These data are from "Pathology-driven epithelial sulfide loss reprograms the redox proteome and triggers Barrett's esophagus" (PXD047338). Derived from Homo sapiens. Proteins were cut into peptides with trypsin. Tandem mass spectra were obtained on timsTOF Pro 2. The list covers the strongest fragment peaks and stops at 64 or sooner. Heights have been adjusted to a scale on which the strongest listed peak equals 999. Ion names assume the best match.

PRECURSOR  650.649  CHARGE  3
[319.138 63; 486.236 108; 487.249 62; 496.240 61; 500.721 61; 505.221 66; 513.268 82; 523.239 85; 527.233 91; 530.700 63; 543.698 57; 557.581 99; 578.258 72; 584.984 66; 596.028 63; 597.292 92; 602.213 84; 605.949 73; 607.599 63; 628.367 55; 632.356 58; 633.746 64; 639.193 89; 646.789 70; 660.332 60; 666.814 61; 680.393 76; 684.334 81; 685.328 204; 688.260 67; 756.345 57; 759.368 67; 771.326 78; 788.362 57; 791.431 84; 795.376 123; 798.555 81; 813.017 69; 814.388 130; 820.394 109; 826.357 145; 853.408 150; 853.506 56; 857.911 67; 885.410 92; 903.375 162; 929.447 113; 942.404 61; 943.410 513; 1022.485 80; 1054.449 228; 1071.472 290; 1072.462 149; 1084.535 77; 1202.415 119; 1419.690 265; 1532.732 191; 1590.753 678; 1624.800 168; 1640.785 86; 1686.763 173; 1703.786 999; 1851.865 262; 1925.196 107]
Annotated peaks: {"319.14": "internal FNG", "632.36": "y5", "666.81": "y12^2", "788.36": "b15^2", "795.38": "y15^2", "1532.73": "y14", "1624.80": "b16-CH4SO", "1686.76": "y16-NH3", "1703.79": "y16"}
Candidate: VFNGLSNM[Oxidation]GSHTGKELDK [0.90]
Chemical formula: C82H132N24O29S | Theoretical neutral mass: 1948.9313 Da | Share of listed intensity explained: 23% | Protein: Suprabasin (SBSN, Q6UWP8) | Residues: 68-85 | Observed mass: 1948.925 Da | Stretches of unproven order: V1-F2, L5-S6, N7-G13, K14-E15, L16-K18